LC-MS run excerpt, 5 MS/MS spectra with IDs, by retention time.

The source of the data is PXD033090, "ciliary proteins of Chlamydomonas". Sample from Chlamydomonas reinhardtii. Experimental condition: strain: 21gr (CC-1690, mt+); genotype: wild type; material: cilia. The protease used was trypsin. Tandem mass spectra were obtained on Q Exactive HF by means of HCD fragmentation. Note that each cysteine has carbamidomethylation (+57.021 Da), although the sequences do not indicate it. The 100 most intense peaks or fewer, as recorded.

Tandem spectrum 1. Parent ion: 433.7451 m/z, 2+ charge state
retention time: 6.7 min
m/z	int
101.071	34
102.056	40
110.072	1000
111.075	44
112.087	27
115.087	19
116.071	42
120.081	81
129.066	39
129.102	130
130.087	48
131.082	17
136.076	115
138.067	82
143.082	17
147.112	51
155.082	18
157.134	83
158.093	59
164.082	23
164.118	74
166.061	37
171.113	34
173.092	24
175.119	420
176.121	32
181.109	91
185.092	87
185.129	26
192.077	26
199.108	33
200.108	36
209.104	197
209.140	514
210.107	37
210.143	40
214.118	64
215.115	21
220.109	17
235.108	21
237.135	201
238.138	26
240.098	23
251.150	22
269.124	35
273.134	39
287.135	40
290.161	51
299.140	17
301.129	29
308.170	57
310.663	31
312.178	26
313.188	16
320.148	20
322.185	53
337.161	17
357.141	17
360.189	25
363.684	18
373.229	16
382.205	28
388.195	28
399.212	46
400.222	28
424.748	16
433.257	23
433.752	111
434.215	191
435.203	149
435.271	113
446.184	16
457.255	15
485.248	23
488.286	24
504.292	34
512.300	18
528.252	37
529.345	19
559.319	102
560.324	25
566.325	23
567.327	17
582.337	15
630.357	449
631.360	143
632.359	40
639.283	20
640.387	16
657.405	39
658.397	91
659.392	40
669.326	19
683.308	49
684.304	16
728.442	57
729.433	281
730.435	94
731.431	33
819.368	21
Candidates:
* HVAAALER - 0.98
Elemental formula: C37H63N13O11
Theoretical neutral mass: 865.4770 Da
Backbone bonds with an ion: 5 of 7
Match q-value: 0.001
Source protein: Uncharacterized protein (CHLRE_16g654800v5, A0A2K3CT47)
Fragment assignments:
Imm-E	102.06
Imm-H	110.07
Imm-H 13C	111.08
Imm-R-NH3	112.09
int. AA-CO	115.09
int. AA	143.08
int. AL-CO	157.13
y1-NH3	158.09
int. VA	171.11
y1	175.12
y1 13C	176.12
int. AL	185.13
a2	209.14
a2 13C	210.14
int. AAA	214.12
b2	237.14
b2 13C	238.14
y2-NH3	287.14
b3-H2O	290.16
b3	308.17
int. VAAA	313.19
y3-NH3	400.22
y4	488.29
y5	559.32
y5 13C	560.32
y6	630.36
y6 13C	631.36
y6 13C2	632.36
y7	729.43
y7 13C	730.44

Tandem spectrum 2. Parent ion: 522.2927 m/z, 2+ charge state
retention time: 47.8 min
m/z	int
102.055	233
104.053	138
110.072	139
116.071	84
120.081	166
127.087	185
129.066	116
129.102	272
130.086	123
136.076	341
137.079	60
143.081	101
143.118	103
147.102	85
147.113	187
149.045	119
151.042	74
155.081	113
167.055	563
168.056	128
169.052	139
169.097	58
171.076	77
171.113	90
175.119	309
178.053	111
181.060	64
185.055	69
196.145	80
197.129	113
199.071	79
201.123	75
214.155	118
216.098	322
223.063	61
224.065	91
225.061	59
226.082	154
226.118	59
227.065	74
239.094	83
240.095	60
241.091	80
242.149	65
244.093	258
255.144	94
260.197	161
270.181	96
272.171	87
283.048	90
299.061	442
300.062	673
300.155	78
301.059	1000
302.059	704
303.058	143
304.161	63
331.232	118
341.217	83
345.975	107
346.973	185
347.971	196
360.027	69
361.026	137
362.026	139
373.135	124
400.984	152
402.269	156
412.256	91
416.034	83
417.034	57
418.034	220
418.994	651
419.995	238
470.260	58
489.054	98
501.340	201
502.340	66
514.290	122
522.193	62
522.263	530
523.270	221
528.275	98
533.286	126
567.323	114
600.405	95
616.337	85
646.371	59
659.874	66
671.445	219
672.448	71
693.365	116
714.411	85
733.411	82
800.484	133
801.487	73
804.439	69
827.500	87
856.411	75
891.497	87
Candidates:
* NEEAVVAALK - 0.99
Elemental formula: C45H78N12O16
Theoretical neutral mass: 1042.5659 Da
Backbone bonds with an ion: 8 of 9
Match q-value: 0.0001
Source protein: cGMP-dependent protein kinase (CPKG1, Q695H0)
Fragment assignments:
Imm-E	102.06
y1-H2O	129.10
y1-NH3	130.09
y1	147.11
a2	216.10
b2-H2O	226.08
b2-NH3	227.07
b2	244.09
y2	260.20
y3	331.23
b3	373.14
y4	402.27
y5	501.34
y5 13C	502.34
y6	600.41
y7	671.45
y7 13C	672.45
y8	800.48
y8 13C	801.49

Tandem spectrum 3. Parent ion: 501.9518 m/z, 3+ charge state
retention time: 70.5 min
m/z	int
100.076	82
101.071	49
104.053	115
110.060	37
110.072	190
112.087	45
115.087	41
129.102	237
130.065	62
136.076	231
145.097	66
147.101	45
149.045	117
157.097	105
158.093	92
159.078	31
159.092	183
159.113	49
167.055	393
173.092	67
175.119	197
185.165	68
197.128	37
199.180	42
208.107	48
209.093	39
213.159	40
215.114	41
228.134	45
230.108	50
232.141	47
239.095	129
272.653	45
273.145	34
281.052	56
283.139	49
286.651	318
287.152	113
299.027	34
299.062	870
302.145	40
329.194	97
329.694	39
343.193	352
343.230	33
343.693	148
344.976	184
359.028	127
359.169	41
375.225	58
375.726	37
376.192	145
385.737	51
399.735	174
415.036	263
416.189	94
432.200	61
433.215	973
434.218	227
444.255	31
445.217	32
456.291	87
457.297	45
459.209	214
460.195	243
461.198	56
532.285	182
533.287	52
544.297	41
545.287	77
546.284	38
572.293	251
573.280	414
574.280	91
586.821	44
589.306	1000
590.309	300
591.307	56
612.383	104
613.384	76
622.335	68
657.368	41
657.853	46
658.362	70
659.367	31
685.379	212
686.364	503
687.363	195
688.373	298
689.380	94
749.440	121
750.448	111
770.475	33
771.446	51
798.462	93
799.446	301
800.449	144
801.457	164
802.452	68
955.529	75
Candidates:
* QPGGHLLLVGVGGSGR - 0.99
Elemental formula: C65H110N22O19
Theoretical neutral mass: 1502.8318 Da
Backbone bonds with an ion: 9 of 15
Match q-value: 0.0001
Source protein: AAA+ ATPase domain-containing protein (CHLRE_02g107050v5, A0A2K3E2P7)
Fragment assignments:
a1	101.07
Imm-H	110.07
Imm-R-NH3	112.09
int. VG-CO	129.10
int. VG	157.10
y1-NH3	158.09
y1	175.12
int. LV-CO	185.17
b2-H2O	208.11
b2-NH3	209.09
int. LV	213.16
y2-NH3	215.11
b5-H2O²⁺	230.11
y2	232.14
b3	283.14
b6-H2O²⁺	286.65
b6-H2O²⁺ 13C	287.15
y3-NH3	302.15
b7-H2O²⁺	343.19
b7-H2O²⁺ 13C	343.69
y4-NH3	359.17
y4	376.19
b8-H2O²⁺	399.74
y5-NH3	416.19
y5	433.22
y5 13C	434.22
b5-H2O	459.21
b5-NH3	460.20
b5-NH3 13C	461.20
y6	532.29
y6 13C	533.29
b6-H2O	572.29
b6-NH3	573.28
b6-NH3 13C	574.28
y7	589.31
y7 13C	590.31
y7 13C2	591.31
b7-H2O	685.38
b7-NH3	686.36
b7-NH3 13C	687.36
y8	688.37
y8 13C	689.38
b8-H2O	798.46
b8-NH3	799.45
b8-NH3 13C	800.45
y9	801.46
b10-NH3	955.53

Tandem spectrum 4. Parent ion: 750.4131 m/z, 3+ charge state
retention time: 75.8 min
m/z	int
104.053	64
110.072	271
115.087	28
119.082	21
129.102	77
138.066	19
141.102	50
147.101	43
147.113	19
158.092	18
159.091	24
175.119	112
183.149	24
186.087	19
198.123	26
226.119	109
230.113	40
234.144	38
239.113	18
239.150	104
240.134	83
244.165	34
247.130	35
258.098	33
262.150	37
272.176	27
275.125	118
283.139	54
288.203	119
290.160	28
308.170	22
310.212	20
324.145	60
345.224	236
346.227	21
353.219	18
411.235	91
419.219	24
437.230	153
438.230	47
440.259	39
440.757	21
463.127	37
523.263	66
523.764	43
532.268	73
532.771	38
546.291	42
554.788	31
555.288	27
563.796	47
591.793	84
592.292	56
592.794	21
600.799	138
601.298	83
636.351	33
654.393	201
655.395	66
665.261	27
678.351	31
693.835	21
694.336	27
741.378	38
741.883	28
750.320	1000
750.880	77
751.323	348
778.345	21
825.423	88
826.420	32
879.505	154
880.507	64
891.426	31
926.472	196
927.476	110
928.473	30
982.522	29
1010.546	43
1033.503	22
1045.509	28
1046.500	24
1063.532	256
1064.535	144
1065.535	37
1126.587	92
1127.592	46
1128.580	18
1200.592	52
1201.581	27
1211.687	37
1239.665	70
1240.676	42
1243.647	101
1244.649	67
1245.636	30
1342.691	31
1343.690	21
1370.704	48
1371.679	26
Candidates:
* TQTLRPLGDSGLMPQPGQKPK - 0.90
Elemental formula: C97H165N29O30S
Theoretical neutral mass: 2248.1998 Da
Backbone bonds with an ion: 8 of 20
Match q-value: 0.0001
Source protein: Uncharacterized protein (CHLRE_11g469000v5, A8JC52)
Fragment assignments:
Imm-M	104.05
y1-H2O	129.10
y1	147.11
b2	230.11
y2	244.17
int. QPG	283.14
int. PGQK	411.24
y8²⁺	440.26
y8²⁺ 13C	440.76
b11-H2O²⁺	554.79
b11-H2O²⁺ 13C	555.29
b11²⁺	563.80
y6	654.39
y6 13C	655.40
y8	879.51
y8 13C	880.51
b9	982.52
y9	1010.55
b11	1126.59
b11 13C	1127.59
b12	1239.67
b12 13C	1240.68
b13	1370.70
Further peaks fit a co-eluting peptide: IWHHTFFNELR, charge 2, m/z 750.38; its peaks: y1 175.12, y2 288.20, b3 437.23, y5 678.35, y6 825.42, y7 926.47, y8 1063.53, y9 1200.59

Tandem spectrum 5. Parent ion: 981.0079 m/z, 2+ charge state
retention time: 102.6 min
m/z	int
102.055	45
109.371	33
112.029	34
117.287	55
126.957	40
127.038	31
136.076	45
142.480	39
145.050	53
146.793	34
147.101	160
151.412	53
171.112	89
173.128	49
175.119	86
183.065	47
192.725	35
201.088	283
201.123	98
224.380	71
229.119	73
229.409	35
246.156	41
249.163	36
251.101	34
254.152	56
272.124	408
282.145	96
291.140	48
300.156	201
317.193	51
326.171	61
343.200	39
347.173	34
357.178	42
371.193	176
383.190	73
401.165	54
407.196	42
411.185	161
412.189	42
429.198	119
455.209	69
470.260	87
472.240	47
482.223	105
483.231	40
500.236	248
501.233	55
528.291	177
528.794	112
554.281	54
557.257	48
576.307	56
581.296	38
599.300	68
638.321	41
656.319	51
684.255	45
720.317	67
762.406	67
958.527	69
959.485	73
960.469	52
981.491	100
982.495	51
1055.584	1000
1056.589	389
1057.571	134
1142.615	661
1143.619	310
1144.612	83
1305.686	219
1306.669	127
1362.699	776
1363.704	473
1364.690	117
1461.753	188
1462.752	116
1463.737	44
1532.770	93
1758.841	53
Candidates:
* EVAEAVGYSPPVSVTSAAAR - 0.99
Elemental formula: C85H137N23O30
Theoretical neutral mass: 1959.9902 Da
Backbone bonds with an ion: 14 of 19
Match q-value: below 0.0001
Source protein: Calpain catalytic domain-containing protein (CHLRE_17g728300v5, A0A2K3CQR8)
Fragment assignments:
a1	102.06
Imm-Y	136.08
int. VA	171.11
y1	175.12
int. AE	201.09
a2	201.12
b2	229.12
y2	246.16
int. YS	251.10
int. AEA	272.12
b3-H2O	282.15
b3	300.16
y3	317.19
int. EAVG	357.18
int. VAEA	371.19
b4-H2O	411.19
b4-H2O 13C	412.19
b4	429.20
a5	472.24
b5-H2O	482.22
b5-H2O 13C	483.23
b5	500.24
y11²⁺	528.29
y11²⁺ 13C	528.79
y6	576.31
b6-H2O	581.30
b6	599.30
b7-H2O	638.32
b7	656.32
y8	762.41
y10	958.53
y11	1055.58
y11 13C	1056.59
y12	1142.62
y12 13C	1143.62
y13	1305.69
y14	1362.70
y14 13C	1363.70
y15	1461.75
y15 13C	1462.75